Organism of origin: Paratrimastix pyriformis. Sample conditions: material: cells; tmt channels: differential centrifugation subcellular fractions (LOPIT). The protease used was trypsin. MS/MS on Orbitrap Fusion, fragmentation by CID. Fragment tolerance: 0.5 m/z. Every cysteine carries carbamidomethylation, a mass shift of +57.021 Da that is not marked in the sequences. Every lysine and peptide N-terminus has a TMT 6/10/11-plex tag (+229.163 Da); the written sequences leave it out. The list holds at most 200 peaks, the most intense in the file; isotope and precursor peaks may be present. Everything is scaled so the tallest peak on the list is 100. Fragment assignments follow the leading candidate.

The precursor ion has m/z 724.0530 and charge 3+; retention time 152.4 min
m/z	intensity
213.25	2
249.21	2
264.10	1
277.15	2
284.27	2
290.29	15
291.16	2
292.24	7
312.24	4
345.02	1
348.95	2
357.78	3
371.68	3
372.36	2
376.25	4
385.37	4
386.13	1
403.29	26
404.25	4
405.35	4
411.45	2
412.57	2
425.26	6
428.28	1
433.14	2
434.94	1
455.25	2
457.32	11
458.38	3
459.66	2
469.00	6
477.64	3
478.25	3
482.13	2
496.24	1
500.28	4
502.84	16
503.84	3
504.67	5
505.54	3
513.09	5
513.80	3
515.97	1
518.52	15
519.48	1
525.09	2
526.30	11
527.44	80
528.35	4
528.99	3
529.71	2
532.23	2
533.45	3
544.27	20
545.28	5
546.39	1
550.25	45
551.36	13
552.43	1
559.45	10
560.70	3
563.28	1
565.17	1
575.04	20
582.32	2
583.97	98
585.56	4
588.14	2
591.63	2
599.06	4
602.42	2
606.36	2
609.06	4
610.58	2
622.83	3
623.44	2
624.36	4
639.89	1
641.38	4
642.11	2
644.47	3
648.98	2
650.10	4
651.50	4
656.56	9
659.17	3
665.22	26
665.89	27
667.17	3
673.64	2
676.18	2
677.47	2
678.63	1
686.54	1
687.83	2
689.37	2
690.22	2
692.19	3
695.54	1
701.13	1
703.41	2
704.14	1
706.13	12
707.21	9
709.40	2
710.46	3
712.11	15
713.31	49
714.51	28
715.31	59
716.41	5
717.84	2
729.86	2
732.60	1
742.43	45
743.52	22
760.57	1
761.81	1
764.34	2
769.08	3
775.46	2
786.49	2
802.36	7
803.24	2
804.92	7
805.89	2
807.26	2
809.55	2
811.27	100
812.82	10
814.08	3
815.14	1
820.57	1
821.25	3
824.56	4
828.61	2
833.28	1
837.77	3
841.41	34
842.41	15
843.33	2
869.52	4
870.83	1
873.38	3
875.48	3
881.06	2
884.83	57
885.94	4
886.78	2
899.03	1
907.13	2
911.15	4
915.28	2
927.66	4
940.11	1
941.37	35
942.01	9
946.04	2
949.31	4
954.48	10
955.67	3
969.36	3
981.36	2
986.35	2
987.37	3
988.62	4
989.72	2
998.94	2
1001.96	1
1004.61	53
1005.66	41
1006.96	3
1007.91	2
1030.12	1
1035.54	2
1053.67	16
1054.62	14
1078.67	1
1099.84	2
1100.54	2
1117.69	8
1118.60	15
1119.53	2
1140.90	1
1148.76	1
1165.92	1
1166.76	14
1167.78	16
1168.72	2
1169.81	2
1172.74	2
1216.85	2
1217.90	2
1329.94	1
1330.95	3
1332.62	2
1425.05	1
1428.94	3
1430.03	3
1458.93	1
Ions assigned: y2 +DR (290.29); y3 +I (403.29); y4 +F (550.25); y5 +Y (713.31); y6 +Q (841.41); y7 +Y (1004.61); y7^2 (502.84); y8 +L (1117.69); y8^2 (559.45); y11^2 +PDV (715.31); y13^2 +PT (814.08); b3 +GGL (457.32); b4 +S (544.27); b5 +P (641.38); b6 +T (742.43); b8 +PD (954.48); b9 +V (1053.67); b9^2 (527.44); b10 +L (1166.76); b10^2 (583.97); b11^2 +Y (665.22); b13^2 +QY (811.27); b14^2 +F (884.83); b15^2 +I (941.37); y11-H2O^2 (706.13); b4-H2O (526.30); b9-H2O^2 (518.52); b10-H2O^2 (575.04); b11-H2O^2 (656.56); y3 13C (404.25); b3 13C (458.38); b4 13C (545.28); y4 13C (551.36); y5 13C (714.51); b6 13C (743.52); y6 13C (842.41); b8 13C (955.67); y7 13C (1005.66)
Best hit: GGLSPTPDVLYQYFIDR - 0.99
Formula: C98[13C]4H153N22[15N]O29
Theoretical neutral mass: 2169.1309 Da
Precursor mass error: +2.9 ppm
Backbone bonds with an ion: 12 of 16
Protein: Dynein heavy chain 2 (PAPYR_7518, A0ABQ8UCZ1)
Residues: 3247-3263
Species: Paratrimastix pyriformis
Precursor neutral mass: 2169.137 Da